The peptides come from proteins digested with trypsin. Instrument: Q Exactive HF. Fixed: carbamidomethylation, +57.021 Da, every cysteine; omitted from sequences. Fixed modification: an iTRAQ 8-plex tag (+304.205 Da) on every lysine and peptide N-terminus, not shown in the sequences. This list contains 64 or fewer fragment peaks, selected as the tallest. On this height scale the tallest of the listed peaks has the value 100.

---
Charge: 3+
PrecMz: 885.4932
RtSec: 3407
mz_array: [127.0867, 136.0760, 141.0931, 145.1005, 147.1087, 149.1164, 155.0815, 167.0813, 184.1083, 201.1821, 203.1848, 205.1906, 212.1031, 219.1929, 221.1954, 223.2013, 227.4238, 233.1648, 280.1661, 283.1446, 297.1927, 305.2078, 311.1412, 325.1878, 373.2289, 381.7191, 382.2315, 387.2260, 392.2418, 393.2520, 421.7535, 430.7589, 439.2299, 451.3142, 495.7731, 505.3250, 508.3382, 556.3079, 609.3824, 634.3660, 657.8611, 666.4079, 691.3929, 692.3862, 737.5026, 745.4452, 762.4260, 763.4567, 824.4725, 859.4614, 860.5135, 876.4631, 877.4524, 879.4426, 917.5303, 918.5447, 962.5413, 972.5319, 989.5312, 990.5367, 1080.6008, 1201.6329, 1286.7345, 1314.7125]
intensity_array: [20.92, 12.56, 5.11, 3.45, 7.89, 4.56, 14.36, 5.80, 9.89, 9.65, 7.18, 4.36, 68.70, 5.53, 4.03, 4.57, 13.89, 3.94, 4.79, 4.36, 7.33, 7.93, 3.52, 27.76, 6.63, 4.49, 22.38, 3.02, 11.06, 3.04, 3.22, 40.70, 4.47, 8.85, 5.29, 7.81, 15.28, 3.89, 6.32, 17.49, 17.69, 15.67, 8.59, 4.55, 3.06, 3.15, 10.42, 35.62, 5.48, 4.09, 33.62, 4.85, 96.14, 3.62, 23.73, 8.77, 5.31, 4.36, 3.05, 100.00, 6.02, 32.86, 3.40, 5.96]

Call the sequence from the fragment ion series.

Converting the precursor at m/z 885.4932 (3+) to neutral mass gives 2653.458 Da.

y series read C-terminus first; origin at water plus a proton (19.018):
y1 451.3142: +432.2964 = K(+304.21)
y2 508.3382: +57.0240 = G
y3 609.3824: +101.0442 = T
y4 666.4079: +57.0255 = G
y5 763.4567: +97.0488 = P
y6 860.5135: +97.0568 = P
y7 917.5303: +57.0168 = G
y8 1080.6008: +163.0705 = Y
Remaining mass between the last y ion and MH+: 1573.86 = residues left unassigned

Reading the b ions from the N-terminus, with a proton (1.007) as the start:
b1 392.2418: +391.2345 = S with the terminal +304.21
b2 505.3250: +113.0832 = L/I
b3 634.3660: +129.0410 = E
b4 691.3929: +57.0269 = G
b5 762.4260: +71.0331 = A
b6 877.4524: +115.0264 = D
b7 990.5367: +113.0843 = L/I
b9 1201.6329: +211.0962 = tentatively N + P, order unknown
b10 1314.7125: +113.0796 = L/I

Given the precursor mass, the b ion at 1314.7125 and the y ion at 1080.6008 break bonds that are 260.16 apart: tentatively F + L/I, order unknown

These steps get as far as SLEGADL<211.0962>L<260.16>YGPPGTGK, leaving the gaps open. L stands for leucine or isoleucine, which have the same mass.

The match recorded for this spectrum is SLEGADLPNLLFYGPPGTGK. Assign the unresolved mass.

PN weighs 211.096, for the gap of 211.0962.
LF weighs 260.152, for the gap of 260.16.
Peptide mass: 2653.458 Da (calculated).

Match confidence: 99%
Interpreted peaks:
int. GP-CO	127.0867
imm. Y	136.0760
int. GP	155.0815
int. PN-CO	184.1083
int. PN	212.1031
y4-NH3++	325.1878
y5-H2O++	373.2289
y5++	382.2315
b1+	392.2418
y6-H2O++	421.7535
y6++	430.7589
y1+	451.3142
b2+	505.3250
y2+	508.3382
y3+	609.3824
b3+	634.3660
y4+	666.4079
b4+	691.3929
y5-H2O+	745.4452
b5+	762.4260
y5+	763.4567
y6+	860.5135
b6+	877.4524
y7+	917.5303
a7+	962.5413
b7-H2O+	972.5319
b7+	990.5367
y8+	1080.6008
b9+	1201.6329
b10+	1314.7125